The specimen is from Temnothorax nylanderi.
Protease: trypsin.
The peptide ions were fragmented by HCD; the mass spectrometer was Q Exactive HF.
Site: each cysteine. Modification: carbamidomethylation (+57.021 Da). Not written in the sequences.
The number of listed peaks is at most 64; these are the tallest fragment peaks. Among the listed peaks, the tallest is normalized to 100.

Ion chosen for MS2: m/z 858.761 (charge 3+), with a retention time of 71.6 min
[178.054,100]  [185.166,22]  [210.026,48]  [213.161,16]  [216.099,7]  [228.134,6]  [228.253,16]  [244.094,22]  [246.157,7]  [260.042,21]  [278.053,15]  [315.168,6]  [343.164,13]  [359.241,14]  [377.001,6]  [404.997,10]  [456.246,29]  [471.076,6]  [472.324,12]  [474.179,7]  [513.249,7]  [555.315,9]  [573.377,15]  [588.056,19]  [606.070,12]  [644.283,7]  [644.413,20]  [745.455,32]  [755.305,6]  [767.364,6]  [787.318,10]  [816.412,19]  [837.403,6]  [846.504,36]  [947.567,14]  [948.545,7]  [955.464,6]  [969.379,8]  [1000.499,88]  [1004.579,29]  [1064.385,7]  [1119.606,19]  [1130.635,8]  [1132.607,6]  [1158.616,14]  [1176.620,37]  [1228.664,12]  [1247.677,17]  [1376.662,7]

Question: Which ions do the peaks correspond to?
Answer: 246.157 (y2) | 359.241 (y3) | 472.324 (y4) | 573.377 (y5) | 644.413 (y6) | 745.455 (y7) | 846.504 (y8) | 947.567 (y9) | 1004.579 (y10) | 1119.606 (y11) | 1176.620 (y12) | 1247.677 (y13) | 213.161 (b2) | 456.246 (b4) | 555.315 (b5) | 1158.616 (y12-H2O) | 837.403 (b8-NH3) | 185.166 (a2) | 216.099 (internal-NT) | 228.134 (internal-VQ) | 244.094 (internal-QD) | 343.164 (internal-VQD)

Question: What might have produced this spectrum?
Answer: LVQDVANNTNEEAGDGTTTATILAR (99%)

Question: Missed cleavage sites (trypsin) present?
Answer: No missed cleavages.

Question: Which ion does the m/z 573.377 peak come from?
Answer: The ion y5 accounts for m/z 573.377: the last 5 residues (TILAR), charge 1+.